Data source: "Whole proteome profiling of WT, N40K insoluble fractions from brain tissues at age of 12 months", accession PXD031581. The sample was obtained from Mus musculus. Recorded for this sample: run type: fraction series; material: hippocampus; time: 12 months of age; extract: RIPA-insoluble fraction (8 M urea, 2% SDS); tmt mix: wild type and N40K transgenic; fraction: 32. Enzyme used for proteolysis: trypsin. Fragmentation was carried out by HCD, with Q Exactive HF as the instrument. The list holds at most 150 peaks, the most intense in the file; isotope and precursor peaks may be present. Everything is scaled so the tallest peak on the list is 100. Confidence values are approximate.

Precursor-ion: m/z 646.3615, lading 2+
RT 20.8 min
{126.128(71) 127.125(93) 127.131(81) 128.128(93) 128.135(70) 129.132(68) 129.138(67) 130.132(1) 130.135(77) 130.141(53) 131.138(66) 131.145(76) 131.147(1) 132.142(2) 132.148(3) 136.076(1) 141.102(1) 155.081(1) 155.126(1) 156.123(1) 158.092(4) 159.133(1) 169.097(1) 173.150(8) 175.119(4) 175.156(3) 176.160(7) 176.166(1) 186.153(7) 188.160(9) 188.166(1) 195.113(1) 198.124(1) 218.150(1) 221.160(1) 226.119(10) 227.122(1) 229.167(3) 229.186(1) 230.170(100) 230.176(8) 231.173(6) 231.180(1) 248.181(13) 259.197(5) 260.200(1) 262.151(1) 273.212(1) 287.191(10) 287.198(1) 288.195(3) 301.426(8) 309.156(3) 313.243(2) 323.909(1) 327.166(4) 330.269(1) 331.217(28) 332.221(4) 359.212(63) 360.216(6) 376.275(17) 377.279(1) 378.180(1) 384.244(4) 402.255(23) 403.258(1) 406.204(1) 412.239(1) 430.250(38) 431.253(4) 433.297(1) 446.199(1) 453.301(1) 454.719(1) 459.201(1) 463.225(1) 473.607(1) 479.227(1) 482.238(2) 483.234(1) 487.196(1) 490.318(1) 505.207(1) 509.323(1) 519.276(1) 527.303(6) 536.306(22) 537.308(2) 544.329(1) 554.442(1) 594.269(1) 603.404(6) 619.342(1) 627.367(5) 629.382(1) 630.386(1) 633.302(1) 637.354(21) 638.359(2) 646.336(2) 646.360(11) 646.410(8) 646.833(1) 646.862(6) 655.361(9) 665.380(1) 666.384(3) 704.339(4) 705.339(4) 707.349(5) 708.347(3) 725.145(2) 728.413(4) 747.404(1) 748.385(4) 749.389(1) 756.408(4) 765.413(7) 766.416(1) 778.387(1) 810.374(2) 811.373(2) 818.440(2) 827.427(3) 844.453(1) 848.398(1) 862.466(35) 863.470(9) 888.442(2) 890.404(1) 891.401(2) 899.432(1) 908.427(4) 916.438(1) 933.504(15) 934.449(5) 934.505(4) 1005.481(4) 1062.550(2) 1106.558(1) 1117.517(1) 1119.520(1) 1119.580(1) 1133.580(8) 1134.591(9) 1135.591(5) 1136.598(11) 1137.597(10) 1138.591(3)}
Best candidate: (+229.16)-EAPQTC(+57.02)K(+229.16), probability 99%
Matched intensity: 84%
Bond coverage: 6 of 6
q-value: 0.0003
Source protein: Oligophrenin-1 (Ophn1, Q99J31)
Residues: 255-261
Protein's organism: Mus musculus
Fragment annotation: 126.128 reporter; 127.125 reporter; 127.131 reporter; 128.128 reporter; 128.135 reporter; 129.132 reporter; 129.138 reporter; 130.132 reporter; 130.135 reporter; 130.141 reporter; 131.138 reporter; 131.145 reporter; 131.147 reporter; 132.142 reporter M+1; 132.148 reporter M+1; 141.102 int AP-CO; 169.097 int AP; 198.124 int PQ-CO; 226.119 int PQ; 227.122 int PQ M+1; 230.170 tag ion; 231.173 tag ion M+1; 309.156 int PQT-H2O; 327.166 int PQT; 331.217 a1; 332.221 a1 M+1; 359.212 b1; 360.216 b1 M+1; 376.275 y1; 377.279 y1 M+1; 402.255 a2; 403.258 a2 M+1; 412.239 b2-H2O; 430.250 b2; 431.253 b2 M+1; 487.196 int PQTC(+57.02); 519.276 y2-NH3; 527.303 b3; 536.306 y2; 537.308 y2 M+1; 619.342 y3-H2O; 627.367 a4; 637.354 y3; 638.359 y3 M+1; 646.360 precursor 2+; 646.862 precursor 2+ M+1; 655.361 b4; 728.413 a5; 747.404 y4-H2O; 748.385 y4-NH3; 749.389 y4-NH3 M+1; 756.408 b5; 765.413 y4; 766.416 y4 M+1; 844.453 y5-H2O; 862.466 y5; 863.470 y5 M+1; 888.442 a6; 916.438 b6; 933.504 y6; 934.505 y6 M+1
Likely co-fragmented peptide: (+229.16)-GPPPSYGGSSR/2 at m/z 645.84, with 175.119 y1; 262.151 y2; 384.244 b2; 406.204 y4; 463.225 y5; 665.380 b5; 810.374 y8